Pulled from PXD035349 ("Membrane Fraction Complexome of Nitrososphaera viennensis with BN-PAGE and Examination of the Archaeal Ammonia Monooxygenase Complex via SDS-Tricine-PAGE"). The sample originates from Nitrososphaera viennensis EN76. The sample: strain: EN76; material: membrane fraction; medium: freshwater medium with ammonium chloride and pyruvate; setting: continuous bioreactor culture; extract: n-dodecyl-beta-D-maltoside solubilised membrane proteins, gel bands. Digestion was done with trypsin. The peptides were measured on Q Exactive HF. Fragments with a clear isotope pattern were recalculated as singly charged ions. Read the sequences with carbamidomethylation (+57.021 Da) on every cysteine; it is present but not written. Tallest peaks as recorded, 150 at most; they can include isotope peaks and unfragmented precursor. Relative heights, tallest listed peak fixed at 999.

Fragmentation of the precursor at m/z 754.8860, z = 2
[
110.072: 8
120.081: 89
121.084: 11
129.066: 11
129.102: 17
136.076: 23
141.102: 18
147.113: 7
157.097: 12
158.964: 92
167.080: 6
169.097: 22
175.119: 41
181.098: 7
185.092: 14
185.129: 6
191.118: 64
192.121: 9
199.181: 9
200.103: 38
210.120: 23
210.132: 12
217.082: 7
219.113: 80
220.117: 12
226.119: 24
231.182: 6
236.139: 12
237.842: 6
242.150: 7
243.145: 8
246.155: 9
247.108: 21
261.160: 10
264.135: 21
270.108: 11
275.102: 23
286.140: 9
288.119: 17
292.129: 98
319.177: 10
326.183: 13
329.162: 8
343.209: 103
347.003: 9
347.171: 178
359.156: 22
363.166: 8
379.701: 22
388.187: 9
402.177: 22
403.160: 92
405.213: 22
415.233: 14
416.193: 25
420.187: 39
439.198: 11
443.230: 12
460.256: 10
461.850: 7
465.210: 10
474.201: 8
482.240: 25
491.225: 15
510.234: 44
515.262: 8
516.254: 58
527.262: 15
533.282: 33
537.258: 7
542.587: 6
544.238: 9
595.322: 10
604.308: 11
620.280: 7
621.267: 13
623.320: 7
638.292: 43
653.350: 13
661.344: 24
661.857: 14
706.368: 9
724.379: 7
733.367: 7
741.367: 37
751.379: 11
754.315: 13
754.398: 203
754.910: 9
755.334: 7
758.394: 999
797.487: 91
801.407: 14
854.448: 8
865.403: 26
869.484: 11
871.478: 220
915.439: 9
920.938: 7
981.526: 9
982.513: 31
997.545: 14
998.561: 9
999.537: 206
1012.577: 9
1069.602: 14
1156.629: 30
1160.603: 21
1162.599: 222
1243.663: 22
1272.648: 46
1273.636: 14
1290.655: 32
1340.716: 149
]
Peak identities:
y1+: 175.119
y2+: 246.155
y3+: 343.209
y4+: 533.282
y5+: 661.344
y6+: 758.394
y6++: 379.701
y7+: 871.478
y8+: 999.537
y9+: 1162.599
y10+: 1290.655
b2+: 219.113
b3+: 347.171
b4+: 510.234
b5+: 638.292
b6+: 751.379
y3-NH3+: 326.183
y4-NH3+: 516.254
y6-NH3+: 741.367
y7-NH3+: 854.448
y8-NH3+: 982.513
y10-NH3+: 1273.636
b3-H2O+: 329.162
b5-H2O+: 620.280
b5-NH3+: 621.267
b6-H2O+: 733.367
a2+: 191.118
a3+: 319.177
a4+: 482.240
int(PA-CO): 141.102
int(PA): 169.097
int(AQ): 200.103
int(PQ): 226.119
int(QI): 242.150
int(QY-CO): 264.135
int(QY): 292.129
int(AQY): 363.166
int(YQI): 405.213
int(PQW[+3.9949]): 416.193
int(QYQ): 420.187
int(AQYQ): 491.225
F immonium: 120.081
Y immonium: 136.076
F immonium M+1: 121.084
a2+ M+1: 192.121
b2+ M+1: 220.117
Candidate sequences:
#1 FAQYQIPQW[+3.9949]PAR 90%
Elemental formula: C71H101N19O18
Calculated monoisotopic mass: 1507.7572 Da
Matched intensity: 68%
Cleavages seen: 10 of 11
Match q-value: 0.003
Source protein: Putative streptogramin lyase (NVIE_003330, A0A060HCR5)
Protein positions: 130-141
Organism: Nitrososphaera viennensis